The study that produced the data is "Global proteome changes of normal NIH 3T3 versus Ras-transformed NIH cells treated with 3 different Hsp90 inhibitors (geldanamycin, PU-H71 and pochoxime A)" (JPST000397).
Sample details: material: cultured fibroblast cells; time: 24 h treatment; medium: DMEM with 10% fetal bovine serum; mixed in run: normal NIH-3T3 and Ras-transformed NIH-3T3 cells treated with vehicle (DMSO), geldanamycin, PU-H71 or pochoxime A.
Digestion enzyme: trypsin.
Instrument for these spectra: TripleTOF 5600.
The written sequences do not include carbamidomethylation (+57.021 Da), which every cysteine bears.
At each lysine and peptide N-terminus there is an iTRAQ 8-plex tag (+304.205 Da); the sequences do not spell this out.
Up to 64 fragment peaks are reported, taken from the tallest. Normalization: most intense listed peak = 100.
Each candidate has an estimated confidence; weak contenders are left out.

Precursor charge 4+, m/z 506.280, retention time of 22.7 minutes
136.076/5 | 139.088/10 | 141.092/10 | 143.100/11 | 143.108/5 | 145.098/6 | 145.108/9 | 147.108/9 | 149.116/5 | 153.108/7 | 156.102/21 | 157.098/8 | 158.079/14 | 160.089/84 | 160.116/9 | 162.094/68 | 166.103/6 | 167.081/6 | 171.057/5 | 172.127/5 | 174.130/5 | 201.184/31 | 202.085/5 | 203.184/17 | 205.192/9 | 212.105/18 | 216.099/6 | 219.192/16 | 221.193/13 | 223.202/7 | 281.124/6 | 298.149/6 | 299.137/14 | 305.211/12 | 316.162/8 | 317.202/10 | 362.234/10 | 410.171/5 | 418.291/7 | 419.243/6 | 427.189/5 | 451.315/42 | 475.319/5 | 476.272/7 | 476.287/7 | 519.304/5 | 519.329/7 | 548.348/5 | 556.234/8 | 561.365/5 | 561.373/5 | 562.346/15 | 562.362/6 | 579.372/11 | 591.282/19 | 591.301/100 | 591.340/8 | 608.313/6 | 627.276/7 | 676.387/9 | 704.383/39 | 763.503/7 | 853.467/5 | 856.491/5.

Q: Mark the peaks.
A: [(451.315, "y1"), (579.372, "y2"), (763.503, "y4"), (362.234, "b1"), (476.272, "b3"), (591.301, "b4"), (704.383, "b5"), (561.365, "y2-H2O"), (562.346, "y2-NH3"), (676.387, "a5"), (427.189, "int. PNSQ"), (556.234, "int. PNSQE"), (305.211, "intact tag")]

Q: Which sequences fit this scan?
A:
  GGGDLPNSQEALQK (prob. 99%)

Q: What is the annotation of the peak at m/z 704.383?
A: The ion b5 accounts for m/z 704.383: the first 5 residues (GGGDL), charge 1+.